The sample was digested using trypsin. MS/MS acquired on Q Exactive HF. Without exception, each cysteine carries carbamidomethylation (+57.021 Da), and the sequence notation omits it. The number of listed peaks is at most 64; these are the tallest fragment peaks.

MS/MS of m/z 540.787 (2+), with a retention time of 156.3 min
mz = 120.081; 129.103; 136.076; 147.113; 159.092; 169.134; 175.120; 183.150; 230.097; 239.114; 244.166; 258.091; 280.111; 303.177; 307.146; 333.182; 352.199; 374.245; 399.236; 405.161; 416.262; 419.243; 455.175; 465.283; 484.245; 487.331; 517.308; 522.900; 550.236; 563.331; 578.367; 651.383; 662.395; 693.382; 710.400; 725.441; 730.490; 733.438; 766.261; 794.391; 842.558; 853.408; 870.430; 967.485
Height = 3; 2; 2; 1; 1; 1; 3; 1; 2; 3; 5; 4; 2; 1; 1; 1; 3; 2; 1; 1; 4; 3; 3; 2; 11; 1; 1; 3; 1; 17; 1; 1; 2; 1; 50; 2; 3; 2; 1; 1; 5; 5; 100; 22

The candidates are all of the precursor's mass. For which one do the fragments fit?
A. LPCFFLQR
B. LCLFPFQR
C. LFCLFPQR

(A)

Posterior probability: 99%
Peaks accounted for: 120.081: Imm-F, 175.120: y1, 183.150: a2, 230.097: internal-PC-CO, 258.091: internal-PC, 303.177: y2, 399.236: y3-NH3, 405.161: internal-PCF, 416.262: y3, 455.175: internal-CFF, 484.245: y7²⁺, 563.331: y4, 710.400: y5, 853.408: y6-NH3, 870.430: y6, 967.485: y7
Probable second peptide in the scan: THILLFLPK (2+), giving 147.113: y1, 239.114: b2, 244.166: y2, 352.199: b3, 465.283: b4, 578.367: b5, 725.441: b6, 730.490: y6